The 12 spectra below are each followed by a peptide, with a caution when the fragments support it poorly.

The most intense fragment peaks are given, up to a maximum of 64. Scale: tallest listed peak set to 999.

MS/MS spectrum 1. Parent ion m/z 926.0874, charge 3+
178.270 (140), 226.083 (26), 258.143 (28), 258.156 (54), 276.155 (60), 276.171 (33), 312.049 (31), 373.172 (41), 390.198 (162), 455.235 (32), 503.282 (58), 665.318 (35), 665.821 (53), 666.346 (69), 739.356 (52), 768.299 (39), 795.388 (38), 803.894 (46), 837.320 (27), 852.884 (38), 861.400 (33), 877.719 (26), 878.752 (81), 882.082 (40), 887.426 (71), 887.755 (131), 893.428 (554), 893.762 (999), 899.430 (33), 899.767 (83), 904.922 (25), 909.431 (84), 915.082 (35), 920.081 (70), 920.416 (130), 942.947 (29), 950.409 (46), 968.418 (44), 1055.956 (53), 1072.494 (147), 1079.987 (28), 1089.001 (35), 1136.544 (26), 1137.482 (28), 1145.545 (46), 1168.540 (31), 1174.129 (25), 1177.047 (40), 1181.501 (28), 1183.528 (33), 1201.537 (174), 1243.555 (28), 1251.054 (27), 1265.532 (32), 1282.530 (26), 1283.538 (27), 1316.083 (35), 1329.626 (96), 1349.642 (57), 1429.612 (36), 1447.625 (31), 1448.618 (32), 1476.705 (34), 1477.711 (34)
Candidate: RTS[Phospho]QSQSLSGSTFKEYNEYINEK
Conf.: possible, 60%
Alternative assignments: RTSQS[Phospho]QSLSGSTFKEYNEYINEK (unlikely, 35%); RT[Phospho]SQSQSLSGSTFKEYNEYINEK (unlikely, 5%)
Annotated peaks (top candidate): 258.143 is y2-18 | 258.156 is b2 | 276.155 is y2 | 276.171 is internal FK | 373.172 is y3-17 | 390.198 is y3 | 503.282 is y4 | 665.318 is y10^2 | 665.821 is y10^2 iso1 | 666.346 is y5 | 768.299 is b6 | 795.388 is y6 | 803.894 is b15-98^2 | 837.320 is b7-18 | 852.884 is b15^2 | 861.400 is y14^2 | 893.428 is p-98^3 | 893.762 is p-98^3 iso1 | 904.922 is y15^2 | 909.431 is y7 | 920.081 is p-18^3 | 920.416 is p-17^3 | 950.409 is b8-18 | 968.418 is b8 | 1055.956 is b18^2 | 1072.494 is y8 | 1137.482 is b19^2 | 1181.501 is b11-18 | 1183.528 is y9-18 | 1201.537 is y9 | 1251.054 is b21^2 | 1329.626 is y10 | 1349.642 is b13-98 | 1429.612 is b13-18 | 1447.625 is b13 | 1448.618 is b13 iso1 | 1476.705 is y11 | 1477.711 is y11 iso1

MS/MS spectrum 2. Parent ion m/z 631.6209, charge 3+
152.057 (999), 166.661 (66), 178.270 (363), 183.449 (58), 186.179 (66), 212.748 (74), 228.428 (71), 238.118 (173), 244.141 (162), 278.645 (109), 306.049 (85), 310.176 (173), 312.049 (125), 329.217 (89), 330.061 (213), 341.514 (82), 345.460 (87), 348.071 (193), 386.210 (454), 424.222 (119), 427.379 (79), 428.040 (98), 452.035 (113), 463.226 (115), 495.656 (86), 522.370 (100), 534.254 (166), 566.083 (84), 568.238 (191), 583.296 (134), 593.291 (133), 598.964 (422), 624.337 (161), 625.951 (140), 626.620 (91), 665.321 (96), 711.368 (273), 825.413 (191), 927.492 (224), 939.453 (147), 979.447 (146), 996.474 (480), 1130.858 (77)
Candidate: RSS[Phospho]KDSGVGNNSSLNYK
Conf.: possible, 60%
Alternative assignments: RS[Phospho]SKDSGVGNNSSLNYK (unlikely, 20%); RSSKDS[Phospho]GVGNNSSLNYK (unlikely, 15%)
Annotated peaks (top candidate): 244.141 is b2 | 278.645 is b5-98^2 | 310.176 is y2 | 424.222 is y3 | 598.964 is p-98^3 | 624.337 is y5 | 625.951 is p-17^3 | 711.368 is y6 | 825.413 is y7 | 939.453 is y8 | 979.447 is y9-17 | 996.474 is y9

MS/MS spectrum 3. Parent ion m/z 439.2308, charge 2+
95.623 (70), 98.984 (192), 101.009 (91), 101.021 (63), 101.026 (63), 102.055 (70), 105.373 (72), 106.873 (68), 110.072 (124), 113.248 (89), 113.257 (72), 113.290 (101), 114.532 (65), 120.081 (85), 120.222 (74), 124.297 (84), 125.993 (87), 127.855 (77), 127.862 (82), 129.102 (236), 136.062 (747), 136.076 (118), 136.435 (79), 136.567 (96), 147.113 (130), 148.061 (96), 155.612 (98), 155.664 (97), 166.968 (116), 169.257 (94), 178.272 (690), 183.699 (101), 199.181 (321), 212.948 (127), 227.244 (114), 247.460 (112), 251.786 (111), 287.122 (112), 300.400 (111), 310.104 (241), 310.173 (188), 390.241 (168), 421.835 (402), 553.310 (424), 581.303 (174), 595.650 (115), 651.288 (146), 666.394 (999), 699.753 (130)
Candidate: LLS[Phospho]SHLK
Conf.: possible, 55%
Alternative assignments: LLSS[Phospho]HLK (possible, 45%)
Annotated peaks (top candidate): 110.072 is imm(H) | 129.102 is y1-18 | 147.113 is y1 | 199.181 is a2 | 390.241 is p-98^2 | 553.310 is y5-98 | 651.288 is y5 | 666.394 is y6-98

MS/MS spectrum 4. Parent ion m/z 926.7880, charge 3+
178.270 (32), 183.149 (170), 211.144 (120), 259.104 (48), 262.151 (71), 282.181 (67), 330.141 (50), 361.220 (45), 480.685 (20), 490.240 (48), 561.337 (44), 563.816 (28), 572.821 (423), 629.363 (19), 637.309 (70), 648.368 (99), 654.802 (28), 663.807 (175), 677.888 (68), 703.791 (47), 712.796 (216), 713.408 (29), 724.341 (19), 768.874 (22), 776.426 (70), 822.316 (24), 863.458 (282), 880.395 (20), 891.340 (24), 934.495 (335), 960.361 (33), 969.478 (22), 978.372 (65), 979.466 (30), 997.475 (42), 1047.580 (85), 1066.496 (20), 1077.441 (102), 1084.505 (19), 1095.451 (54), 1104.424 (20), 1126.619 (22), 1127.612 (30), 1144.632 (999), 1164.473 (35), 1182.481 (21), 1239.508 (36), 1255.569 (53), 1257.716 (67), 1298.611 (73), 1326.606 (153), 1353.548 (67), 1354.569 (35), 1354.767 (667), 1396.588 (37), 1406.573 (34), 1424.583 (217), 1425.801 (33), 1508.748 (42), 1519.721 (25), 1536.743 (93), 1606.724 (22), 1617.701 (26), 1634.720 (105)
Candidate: RTYS[Phospho]FSSSVSGNAPLPLASQSSLVSR
Conf.: likely, 65%
Alternative assignments: RT[Phospho]YSFSSSVSGNAPLPLASQSSLVSR (unlikely, 25%); RTYSFS[Phospho]SSVSGNAPLPLASQSSLVSR (unlikely, 5%)
Annotated peaks (top candidate): 183.149 is internal PL-28 | 211.144 is internal PL | 259.104 is internal SGN | 262.151 is y2 | 282.181 is internal APL | 330.141 is internal SGNA | 361.220 is y3 | 490.240 is b4-98 | 561.337 is y5 | 563.816 is y11-18^2 | 572.821 is y11^2 | 629.363 is y12^2 | 637.309 is b5-98 | 648.368 is y6 | 663.807 is b13-98^2 | 677.888 is y13^2 | 703.791 is b13-18^2 | 712.796 is b13^2 | 713.408 is y14^2 | 724.341 is b6-98 | 768.874 is b15-98^2 | 776.426 is y7 | 822.316 is b6 | 863.458 is y8 | 891.340 is b7-18 | 934.495 is y9 | 978.372 is b8-18 | 997.475 is b9-98 | 1047.580 is y10 | 1077.441 is b9-18 | 1084.505 is b10-98 | 1095.451 is b9 | 1126.619 is y11-18 | 1127.612 is y11-17 | 1144.632 is y11 | 1164.473 is b10-18 | 1182.481 is b10 | 1239.508 is b11 | 1255.569 is b12-98 | 1257.716 is y12 | 1326.606 is b13-98 | 1353.548 is b12 | 1354.569 is b12 iso1 | 1354.767 is y13 | 1396.588 is a13 | 1406.573 is b13-18 | 1424.583 is b13 | 1425.801 is y14 | 1536.743 is b15-98 | 1606.724 is a15 | 1617.701 is b15-17 | 1634.720 is b15

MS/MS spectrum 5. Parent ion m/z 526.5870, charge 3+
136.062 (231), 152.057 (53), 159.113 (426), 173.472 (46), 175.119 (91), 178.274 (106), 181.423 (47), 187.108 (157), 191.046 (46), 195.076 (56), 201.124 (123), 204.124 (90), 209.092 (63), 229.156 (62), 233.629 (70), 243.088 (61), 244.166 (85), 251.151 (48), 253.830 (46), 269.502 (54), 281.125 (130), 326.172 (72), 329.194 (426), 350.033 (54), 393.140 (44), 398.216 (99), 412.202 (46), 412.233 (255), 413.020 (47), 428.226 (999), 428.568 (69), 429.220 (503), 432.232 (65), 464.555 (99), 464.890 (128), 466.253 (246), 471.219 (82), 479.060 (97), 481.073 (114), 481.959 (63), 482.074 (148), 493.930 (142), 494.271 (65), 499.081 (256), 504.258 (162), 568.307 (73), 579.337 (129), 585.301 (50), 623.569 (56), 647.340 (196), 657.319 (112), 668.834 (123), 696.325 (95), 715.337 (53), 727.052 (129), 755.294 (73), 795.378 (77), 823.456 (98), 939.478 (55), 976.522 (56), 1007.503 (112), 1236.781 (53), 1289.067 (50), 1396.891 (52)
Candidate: SVSAKS[Phospho]DPFLHPGR
Conf.: confident, 99%
Alternative assignments: none close
Annotated peaks: 159.113 is a2 | 175.119 is y1 | 187.108 is b2 | 233.629 is y4^2 | 329.194 is y3 | 398.216 is internal FLH | 412.233 is y7^2 | 464.555 is y12^3 | 464.890 is y12^3 iso1 | 466.253 is y4 | 493.930 is p-98^3 | 494.271 is p-98^3 iso1 | 504.258 is y9-98^2 | 568.307 is y10-98^2 | 579.337 is y5 | 647.340 is y12-98^2 | 657.319 is b7-98 | 696.325 is y12^2 | 755.294 is b7 | 823.456 is y7 | 1007.503 is y9-98

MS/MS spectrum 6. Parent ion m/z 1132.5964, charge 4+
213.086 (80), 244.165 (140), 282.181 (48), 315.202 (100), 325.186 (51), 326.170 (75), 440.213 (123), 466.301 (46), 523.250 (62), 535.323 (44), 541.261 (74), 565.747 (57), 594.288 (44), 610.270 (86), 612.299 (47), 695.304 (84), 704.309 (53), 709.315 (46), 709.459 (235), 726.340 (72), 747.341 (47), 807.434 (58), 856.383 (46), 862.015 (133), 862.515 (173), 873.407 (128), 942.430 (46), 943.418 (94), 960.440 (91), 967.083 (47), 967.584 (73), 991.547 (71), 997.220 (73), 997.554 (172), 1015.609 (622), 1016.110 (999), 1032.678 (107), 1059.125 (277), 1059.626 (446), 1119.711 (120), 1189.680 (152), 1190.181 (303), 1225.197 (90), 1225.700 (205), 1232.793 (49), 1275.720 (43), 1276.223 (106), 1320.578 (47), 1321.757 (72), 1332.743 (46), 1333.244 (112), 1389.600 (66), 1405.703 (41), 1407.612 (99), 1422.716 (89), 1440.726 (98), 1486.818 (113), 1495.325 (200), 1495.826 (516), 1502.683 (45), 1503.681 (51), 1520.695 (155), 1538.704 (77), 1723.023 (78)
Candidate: no reliable match

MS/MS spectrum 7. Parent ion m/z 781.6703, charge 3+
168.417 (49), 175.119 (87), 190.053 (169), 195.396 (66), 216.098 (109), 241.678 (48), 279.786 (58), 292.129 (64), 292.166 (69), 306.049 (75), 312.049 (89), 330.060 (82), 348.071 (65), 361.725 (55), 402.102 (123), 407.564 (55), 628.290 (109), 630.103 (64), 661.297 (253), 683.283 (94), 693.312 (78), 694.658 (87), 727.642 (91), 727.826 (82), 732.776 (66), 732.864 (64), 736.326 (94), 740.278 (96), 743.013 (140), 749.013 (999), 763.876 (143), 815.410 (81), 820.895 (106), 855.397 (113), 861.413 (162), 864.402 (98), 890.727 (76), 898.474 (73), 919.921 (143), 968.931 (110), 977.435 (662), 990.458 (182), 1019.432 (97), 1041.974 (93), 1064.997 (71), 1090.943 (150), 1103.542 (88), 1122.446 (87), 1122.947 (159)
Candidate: YKDES[Phospho]DREHLESLPEMER
Conf.: confident, 99%
Alternative assignments: none close
Annotated peaks: 175.119 is y1 | 292.166 is b2 | 628.290 is b10-98^2 | 661.297 is y5 | 736.326 is b12-98^2 | 749.013 is p-98^3 | 820.895 is y13^2 | 855.397 is y14-98^2 | 861.413 is y7 | 919.921 is y15-98^2 | 977.435 is y16-98^2 | 990.458 is y8 | 1103.542 is y9

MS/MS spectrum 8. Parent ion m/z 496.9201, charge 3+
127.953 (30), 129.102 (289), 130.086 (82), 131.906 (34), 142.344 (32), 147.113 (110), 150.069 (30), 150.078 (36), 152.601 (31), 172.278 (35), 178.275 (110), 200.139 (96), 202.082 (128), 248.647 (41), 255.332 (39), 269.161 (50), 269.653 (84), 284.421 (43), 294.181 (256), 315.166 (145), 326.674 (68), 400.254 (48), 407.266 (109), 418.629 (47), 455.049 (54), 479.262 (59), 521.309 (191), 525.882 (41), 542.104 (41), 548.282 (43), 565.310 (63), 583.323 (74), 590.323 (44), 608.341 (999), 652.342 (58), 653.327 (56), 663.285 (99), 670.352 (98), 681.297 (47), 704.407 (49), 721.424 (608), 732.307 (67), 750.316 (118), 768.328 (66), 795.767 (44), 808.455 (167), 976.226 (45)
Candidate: AKLS[Phospho]NSSLSNLFK
Conf.: probable, 95%
Alternative assignments: none close
Annotated peaks: 129.102 is y1-18 | 130.086 is y1-17 | 147.113 is y1 | 200.139 is b2 | 202.082 is internal NS | 248.647 is b5-98^2 | 294.181 is y2 | 315.166 is internal LSN | 407.266 is y3 | 521.309 is y4 | 583.323 is b6-98 | 608.341 is y5 | 663.285 is b6-18 | 670.352 is b7-98 | 681.297 is b6 | 721.424 is y6 | 750.316 is b7-18 | 768.328 is b7 | 808.455 is y7

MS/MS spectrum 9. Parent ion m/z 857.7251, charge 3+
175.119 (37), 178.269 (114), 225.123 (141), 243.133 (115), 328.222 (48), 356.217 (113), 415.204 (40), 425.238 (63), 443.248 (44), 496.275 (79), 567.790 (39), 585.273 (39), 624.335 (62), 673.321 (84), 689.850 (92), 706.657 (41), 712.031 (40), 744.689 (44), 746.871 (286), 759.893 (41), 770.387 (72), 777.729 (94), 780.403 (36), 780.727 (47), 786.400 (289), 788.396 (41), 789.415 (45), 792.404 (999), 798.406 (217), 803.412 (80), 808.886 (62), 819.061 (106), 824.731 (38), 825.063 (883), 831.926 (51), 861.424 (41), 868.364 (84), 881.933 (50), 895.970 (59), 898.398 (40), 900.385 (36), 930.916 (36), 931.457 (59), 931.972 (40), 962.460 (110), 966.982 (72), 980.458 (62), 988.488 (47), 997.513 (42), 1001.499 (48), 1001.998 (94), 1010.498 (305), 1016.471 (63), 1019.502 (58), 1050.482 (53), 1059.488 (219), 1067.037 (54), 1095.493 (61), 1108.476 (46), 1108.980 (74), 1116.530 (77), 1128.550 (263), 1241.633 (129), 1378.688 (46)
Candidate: [Acetyl]-SLISAVEDRDIHNIGKTS[Phospho]GGGS[Phospho]R
Conf.: possible, 60%
Alternative assignments: [Acetyl]-SLISAVEDRDIHNIGKT[Phospho]SGGGS[Phospho]R (unlikely, 30%); [Acetyl]-SLISAVEDRDIHNIGKT[Phospho]S[Phospho]GGGSR (unlikely, 5%)
Annotated peaks (top candidate): 175.119 is y1 | 225.123 is b2-18 | 243.133 is b2 | 328.222 is a3 | 356.217 is b3 | 415.204 is y5-98 | 425.238 is b4-18 | 443.248 is b4 | 496.275 is b5-18 | 673.321 is y13-98^2 | 689.850 is b12^2 | 746.871 is b13^2 | 803.412 is b14^2 | 808.886 is y15-98^2 | 825.063 is p-98^3 | 831.926 is b15^2 | 868.364 is y9-98 | 895.970 is b16^2 | 930.916 is y17-98^2 | 980.458 is y18-98^2 | 1059.488 is y20-98^2 | 1095.493 is y11-98 | 1108.476 is y20^2 | 1108.980 is y20^2 iso1 | 1128.550 is b10 | 1241.633 is b11 | 1378.688 is b12

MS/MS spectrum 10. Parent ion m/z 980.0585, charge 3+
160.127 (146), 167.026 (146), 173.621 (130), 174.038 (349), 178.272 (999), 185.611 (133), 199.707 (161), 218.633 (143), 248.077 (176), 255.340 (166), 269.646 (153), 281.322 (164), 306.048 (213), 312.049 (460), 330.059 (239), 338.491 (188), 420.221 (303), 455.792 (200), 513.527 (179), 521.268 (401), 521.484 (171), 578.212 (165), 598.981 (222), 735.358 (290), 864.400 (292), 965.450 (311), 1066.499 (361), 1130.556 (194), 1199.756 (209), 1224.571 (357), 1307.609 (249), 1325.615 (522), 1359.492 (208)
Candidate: not identified

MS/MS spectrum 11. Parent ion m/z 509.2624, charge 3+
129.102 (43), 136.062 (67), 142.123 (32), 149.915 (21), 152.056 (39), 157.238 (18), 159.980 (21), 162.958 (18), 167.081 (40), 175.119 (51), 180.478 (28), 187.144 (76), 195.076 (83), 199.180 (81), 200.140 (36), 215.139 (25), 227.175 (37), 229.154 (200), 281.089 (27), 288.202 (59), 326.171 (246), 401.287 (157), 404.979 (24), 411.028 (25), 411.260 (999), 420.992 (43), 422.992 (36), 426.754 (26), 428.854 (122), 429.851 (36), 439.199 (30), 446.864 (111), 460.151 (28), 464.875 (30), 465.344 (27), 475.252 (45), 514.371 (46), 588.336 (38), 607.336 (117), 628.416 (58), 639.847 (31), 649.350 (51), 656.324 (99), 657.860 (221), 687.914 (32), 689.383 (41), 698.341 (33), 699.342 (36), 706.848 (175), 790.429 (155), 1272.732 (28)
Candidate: LTGRDSS[Phospho]TNILIR
Conf.: possible, 45%
Alternative assignments: LTGRDS[Phospho]STNILIR (possible, 40%); LTGRDSST[Phospho]NILIR (unlikely, 10%)
Annotated peaks (top candidate): 175.119 is y1 | 187.144 is a2 | 215.139 is b2 | 288.202 is y2 | 401.287 is y3 | 514.371 is y4 | 607.336 is y11-98^2 | 628.416 is y5 | 656.324 is y11^2 | 657.860 is y12-98^2 | 698.341 is y12-17^2 | 699.342 is b7-98 | 706.848 is y12^2

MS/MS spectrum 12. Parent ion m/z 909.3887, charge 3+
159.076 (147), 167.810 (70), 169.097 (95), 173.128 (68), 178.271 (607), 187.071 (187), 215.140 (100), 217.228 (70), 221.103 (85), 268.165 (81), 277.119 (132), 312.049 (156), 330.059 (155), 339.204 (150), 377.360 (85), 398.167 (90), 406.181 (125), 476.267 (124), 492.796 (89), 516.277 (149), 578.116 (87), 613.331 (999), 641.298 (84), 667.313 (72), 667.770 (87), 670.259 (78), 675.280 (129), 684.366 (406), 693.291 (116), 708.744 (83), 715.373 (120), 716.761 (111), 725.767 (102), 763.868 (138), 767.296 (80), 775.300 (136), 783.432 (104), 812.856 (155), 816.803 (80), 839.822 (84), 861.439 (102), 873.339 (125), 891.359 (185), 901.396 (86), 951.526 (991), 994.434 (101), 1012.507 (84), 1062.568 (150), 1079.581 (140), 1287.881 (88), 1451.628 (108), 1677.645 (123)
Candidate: unidentified

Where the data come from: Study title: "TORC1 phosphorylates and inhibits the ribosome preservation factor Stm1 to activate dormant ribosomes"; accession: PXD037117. Species in the dataset: Saccharomyces cerevisiae and Homo sapiens. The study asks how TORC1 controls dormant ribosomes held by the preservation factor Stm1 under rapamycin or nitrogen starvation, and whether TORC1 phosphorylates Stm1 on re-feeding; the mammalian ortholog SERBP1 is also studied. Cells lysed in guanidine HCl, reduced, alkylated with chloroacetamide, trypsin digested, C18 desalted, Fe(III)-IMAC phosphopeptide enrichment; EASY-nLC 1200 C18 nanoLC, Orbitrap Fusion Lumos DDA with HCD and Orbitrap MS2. MS/MS acquired on Orbitrap Fusion Lumos.